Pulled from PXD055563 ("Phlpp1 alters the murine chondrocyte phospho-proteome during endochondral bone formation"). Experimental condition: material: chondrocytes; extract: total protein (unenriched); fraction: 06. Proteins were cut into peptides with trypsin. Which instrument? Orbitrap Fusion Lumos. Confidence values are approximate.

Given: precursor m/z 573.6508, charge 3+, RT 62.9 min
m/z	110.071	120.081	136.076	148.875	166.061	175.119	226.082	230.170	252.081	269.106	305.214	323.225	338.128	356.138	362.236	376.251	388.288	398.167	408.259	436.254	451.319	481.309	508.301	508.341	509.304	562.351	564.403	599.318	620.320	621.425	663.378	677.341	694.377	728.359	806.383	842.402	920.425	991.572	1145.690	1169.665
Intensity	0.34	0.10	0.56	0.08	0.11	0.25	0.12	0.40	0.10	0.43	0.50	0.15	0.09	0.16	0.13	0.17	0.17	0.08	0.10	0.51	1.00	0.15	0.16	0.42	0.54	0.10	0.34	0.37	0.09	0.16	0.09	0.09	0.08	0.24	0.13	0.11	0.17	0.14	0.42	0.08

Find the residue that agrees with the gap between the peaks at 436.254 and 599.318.
Peak-to-peak difference 163.064; matches tyrosine (Y), residue mass 163.063.

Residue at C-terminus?
K, lysine.

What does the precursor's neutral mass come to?
1717.931 Da, found by subtracting 1.00728 from the m/z and multiplying the difference by 3.

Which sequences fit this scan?
  (+304.21)-MYENQQLGK(+304.21) (confidence 0.99)

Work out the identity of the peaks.
| m/z | ion |
|---|---|
| 136.076 | imm. Y |
| 305.214 | tag ion |
| 408.259 | a1 |
| 436.254 | b1 |
| 451.319 | y1 |
| 508.341 | y2 |
| 599.318 | b2 |
| 621.425 | y3 |
| 728.359 | b3 |
| 842.402 | b4 |

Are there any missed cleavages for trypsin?
No, none.

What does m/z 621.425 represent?
mz=621.425; ion=y3; description=the last 3 residues (LGK), charge 1+

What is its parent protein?
Unconventional myosin-IXb (Myo9b, Q9QY06), residues 202 to 210.

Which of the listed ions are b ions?
b1, b2, b3 and b4.